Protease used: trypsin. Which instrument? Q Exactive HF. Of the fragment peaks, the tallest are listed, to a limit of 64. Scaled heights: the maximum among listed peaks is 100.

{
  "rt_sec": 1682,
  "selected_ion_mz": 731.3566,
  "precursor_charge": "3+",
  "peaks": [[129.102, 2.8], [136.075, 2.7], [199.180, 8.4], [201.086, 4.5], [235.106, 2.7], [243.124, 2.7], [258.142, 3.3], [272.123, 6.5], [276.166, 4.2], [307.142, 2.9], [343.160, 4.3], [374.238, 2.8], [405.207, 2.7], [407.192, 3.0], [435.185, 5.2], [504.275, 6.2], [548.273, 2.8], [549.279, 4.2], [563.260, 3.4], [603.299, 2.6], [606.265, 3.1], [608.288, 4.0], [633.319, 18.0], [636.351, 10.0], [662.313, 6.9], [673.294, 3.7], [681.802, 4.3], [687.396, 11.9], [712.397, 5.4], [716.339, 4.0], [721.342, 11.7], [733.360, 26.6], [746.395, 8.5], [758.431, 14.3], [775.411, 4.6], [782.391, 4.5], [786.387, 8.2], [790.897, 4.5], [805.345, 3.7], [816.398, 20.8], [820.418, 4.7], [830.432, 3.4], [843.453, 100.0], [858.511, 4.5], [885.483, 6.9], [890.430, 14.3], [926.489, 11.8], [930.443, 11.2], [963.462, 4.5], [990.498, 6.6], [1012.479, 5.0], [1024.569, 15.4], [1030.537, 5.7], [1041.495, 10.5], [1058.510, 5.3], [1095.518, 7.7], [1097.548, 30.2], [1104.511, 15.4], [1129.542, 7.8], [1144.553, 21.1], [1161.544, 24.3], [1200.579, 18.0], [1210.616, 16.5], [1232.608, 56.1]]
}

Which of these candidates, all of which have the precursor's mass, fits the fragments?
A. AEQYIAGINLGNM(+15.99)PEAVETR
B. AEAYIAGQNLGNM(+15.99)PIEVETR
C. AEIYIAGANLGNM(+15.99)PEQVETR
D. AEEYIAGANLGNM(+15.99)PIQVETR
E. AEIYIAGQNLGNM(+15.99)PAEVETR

B
b and y ions matched to peaks: 6 for A, 12 for B, 4 for C, 4 for D and 6 for E.

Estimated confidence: 99%
Peak assignments: 136.075 = Imm-Y | 201.086 = b2 | 272.123 = b3 | 276.166 = y2 | 405.207 = y3 | 407.192 = a4 | 435.185 = b4 | 504.275 = y4 | 548.273 = b5 | 633.319 = y5 | 746.395 = y6 | 843.453 = y7 | 926.489 = y8-CH4SO | 990.498 = y8 | 1097.548 = y10-CH4SO | 1161.544 = y10